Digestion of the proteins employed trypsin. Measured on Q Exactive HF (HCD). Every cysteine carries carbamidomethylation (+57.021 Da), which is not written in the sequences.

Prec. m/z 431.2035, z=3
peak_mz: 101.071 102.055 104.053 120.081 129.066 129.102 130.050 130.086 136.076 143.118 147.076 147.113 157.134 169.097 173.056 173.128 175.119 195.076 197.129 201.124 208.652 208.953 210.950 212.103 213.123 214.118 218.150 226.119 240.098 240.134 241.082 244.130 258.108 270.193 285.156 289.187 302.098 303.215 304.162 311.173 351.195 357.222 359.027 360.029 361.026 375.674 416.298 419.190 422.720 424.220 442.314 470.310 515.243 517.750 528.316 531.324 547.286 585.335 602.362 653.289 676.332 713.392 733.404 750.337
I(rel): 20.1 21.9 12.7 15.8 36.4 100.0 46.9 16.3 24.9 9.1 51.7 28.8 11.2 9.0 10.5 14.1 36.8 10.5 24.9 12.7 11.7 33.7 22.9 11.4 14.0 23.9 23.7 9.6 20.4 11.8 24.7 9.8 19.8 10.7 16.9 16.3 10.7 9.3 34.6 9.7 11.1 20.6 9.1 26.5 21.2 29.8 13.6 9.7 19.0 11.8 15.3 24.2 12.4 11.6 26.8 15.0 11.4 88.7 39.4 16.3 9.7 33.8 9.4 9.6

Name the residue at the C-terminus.
R = arginine.

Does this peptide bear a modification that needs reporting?
Negative.

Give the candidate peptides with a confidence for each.
EQGDEMADIKR (firm)

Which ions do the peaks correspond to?
101.071 immonium Q, 102.055 a1, 104.053 immonium M, 175.119 y1, 208.652 y3(2+), 240.098 b2-18, 241.082 b2-17, 258.108 b2, 302.098 int. GDE, 303.215 y2, 416.298 y3, 422.720 y7-18(2+), 517.750 y9(2+), 531.324 y4, 585.335 y5-17, 602.362 y5, 733.404 y6

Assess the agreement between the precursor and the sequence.
+1.0 ppm, based on a calculated m/z of 431.2031.

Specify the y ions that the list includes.
y1, y2, y3, y4, y5, y6 and y9.